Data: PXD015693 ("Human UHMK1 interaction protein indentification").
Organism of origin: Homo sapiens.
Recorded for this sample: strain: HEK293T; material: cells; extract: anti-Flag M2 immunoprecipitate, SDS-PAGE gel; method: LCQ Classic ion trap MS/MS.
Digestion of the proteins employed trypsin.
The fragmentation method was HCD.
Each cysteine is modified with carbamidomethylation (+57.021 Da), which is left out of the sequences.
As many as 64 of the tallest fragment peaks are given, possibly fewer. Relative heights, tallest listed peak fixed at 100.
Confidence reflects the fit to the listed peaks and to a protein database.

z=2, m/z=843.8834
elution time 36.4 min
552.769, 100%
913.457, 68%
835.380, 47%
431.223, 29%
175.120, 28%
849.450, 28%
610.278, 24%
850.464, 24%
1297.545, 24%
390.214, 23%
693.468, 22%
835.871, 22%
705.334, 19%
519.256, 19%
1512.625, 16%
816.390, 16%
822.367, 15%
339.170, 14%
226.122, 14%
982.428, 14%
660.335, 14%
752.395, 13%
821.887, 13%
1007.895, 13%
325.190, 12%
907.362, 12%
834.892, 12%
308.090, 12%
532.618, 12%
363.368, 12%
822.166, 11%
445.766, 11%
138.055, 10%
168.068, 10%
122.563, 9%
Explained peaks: 175.120 is y(1) | 390.214 is y(3) | 519.256 is y(4) | 705.334 is y(5) | 431.223 is y(6)²⁺ | 552.769 is y(8)²⁺ | 610.278 is y(9)²⁺ | 339.170 is b(3) | 982.428 is b(8) | 1297.545 is b(10) | 1512.625 is b(12) | 834.892 is p-H2O²⁺ | 835.380 is p-NH3²⁺
Sequences that fit:
1. (-17.03)-QINEDNERWETNR (confidence 99%)
Modifications: cyclisation to pyroglutamate on the N-terminus; Molecular formula: C69H103N23O27; Error: +7.6 ppm; Source protein: Pre-mRNA-splicing factor ATP-dependent RNA helicase PRP16 (DHX38, Q92620); Species: Homo sapiens; Measured neutral mass: 1685.752 Da; Stretches of unproven order: Q1-N3, N6-E7, T11-N12